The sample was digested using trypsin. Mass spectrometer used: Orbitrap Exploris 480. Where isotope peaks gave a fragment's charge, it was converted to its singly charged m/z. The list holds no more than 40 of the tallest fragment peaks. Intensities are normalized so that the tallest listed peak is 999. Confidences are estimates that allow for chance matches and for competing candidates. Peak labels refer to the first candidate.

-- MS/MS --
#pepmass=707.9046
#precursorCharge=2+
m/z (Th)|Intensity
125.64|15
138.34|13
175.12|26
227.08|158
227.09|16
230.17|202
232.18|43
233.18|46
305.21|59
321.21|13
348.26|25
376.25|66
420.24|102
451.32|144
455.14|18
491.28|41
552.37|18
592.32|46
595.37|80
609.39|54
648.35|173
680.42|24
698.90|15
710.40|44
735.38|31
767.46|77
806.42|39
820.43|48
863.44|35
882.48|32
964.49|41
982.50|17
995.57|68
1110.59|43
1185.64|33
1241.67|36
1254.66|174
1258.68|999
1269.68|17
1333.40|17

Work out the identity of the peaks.
* 451.32 = y1
* 552.37 = y2
* 609.39 = y3
* 680.42 = y4
* 767.46 = y5
* 882.48 = y6
* 995.57 = y7
* 420.24 = b1
* 648.35 = b3
* 735.38 = b4
* 806.42 = b5
* 863.44 = b6
* 964.49 = b7
* 698.90 = parent-H2O++
* 305.21 = tag ion

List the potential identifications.
[TMTpro]-DLDSAGTK[TMTpro] 0.99

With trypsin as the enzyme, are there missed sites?
The peptide contains none.

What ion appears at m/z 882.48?
Identity of m/z 882.48: y6 - the last 6 residues (DSAGTK), charge 1+.

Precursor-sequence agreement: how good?
Theoretical m/z 707.9053; mass error -1.0 ppm.